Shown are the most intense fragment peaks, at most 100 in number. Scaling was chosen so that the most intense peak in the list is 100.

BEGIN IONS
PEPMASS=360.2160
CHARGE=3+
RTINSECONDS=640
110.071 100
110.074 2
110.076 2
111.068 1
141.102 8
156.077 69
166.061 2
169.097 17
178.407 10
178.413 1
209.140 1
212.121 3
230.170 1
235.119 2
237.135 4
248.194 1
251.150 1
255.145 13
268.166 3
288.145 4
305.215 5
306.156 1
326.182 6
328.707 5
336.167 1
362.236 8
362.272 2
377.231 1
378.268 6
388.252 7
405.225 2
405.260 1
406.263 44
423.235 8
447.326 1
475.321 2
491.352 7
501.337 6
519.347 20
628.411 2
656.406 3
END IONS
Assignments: y1 +H at 156.08, y2 +V at 255.15, y3 +A at 326.18, y4 +P at 423.24, y4++ at 212.12, b1 +(+304.21)-T at 406.26, b2 +L at 519.35, b3 +H at 656.41, b3++ at 328.71, b4++ +P at 377.23, y2-H2O at 237.14, y4-H2O at 405.23, b2-H2O at 501.34, a1 at 378.27, a2 at 491.35, a3 at 628.41, internal PA-CO at 141.10, internal PA at 169.10, internal HP at 235.12, internal LH at 251.15, internal PAV at 268.17, internal HPA at 306.16, imm(H) at 110.07, tag ion at 305.22
Interpretation: (+304.21)-TLHPAVH - 99%
Modifications: a TMTpro tag on the N-terminus
Matched intensity: 87%
Bonds covered: 6 of 6
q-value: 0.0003
Protein's organism: Homo sapiens
Neutral mass: 1077.626 Da
Cleavage: one end was not made by the enzyme

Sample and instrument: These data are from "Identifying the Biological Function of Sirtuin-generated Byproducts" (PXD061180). Species sampled: Homo sapiens. The sample: strain: HCT116; material: cell lysate; extract: soluble fraction after 48-58 °C heat gradient; multiplexed treatments: water control, O-acetyl-ADP-ribose, ADP-ribose, nicotinamide, NAD, AMP (1 mM each). The peptides result from digestion with trypsin. Instrument: Orbitrap Fusion Lumos; fragmentation: HCD.